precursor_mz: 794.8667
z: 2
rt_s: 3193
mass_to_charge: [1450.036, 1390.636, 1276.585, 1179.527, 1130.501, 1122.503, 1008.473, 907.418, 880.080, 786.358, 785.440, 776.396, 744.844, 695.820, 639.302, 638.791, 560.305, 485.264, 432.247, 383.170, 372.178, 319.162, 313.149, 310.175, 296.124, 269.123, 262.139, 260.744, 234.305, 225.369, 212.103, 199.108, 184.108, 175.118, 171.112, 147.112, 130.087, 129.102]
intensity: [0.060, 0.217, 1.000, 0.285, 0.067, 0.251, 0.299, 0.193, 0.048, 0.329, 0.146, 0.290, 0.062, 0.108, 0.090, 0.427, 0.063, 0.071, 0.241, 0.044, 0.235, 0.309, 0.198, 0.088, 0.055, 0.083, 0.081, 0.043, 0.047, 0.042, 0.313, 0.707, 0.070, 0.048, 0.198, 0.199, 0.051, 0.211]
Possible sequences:
* TPNPGNTMSEQLGDK - 99%
Modifications: none
Formula: C64H105N19O26S
Share of listed intensity explained: 82%
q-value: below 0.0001
From protein: ATP-dependent zinc metalloprotease FtsH (ftsH, Q8X9L0)
Protein positions: 630-644
Measured neutral mass: 1587.719 Da
Order taken from the database: T1-P2, M8-E10
Fragment annotation:
m/z 129.10: y1-H2O
m/z 130.09: y1-NH3
m/z 147.11: y1
m/z 171.11: a2
m/z 184.11: int. PN-CO
m/z 199.11: b2
m/z 212.10: int. PN
m/z 262.14: y2
m/z 269.12: int. NPG
m/z 296.12: b3-NH3
m/z 313.15: b3
m/z 319.16: y3
m/z 383.17: int. NPGN
m/z 432.25: y4
m/z 560.31: y5
m/z 638.79: y12++
m/z 695.82: y13++
m/z 786.36: precursor-NH3++
m/z 907.42: y8
m/z 1008.47: y9
m/z 1122.50: y10
m/z 1179.53: y11
m/z 1276.59: y12
m/z 1390.64: y13

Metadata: Sample from Escherichia coli. The sample: strain: K-12; material: cell pellet; medium: M9 minimal medium with glucose. Protease: trypsin. Instrument: Q Exactive Plus, HCD.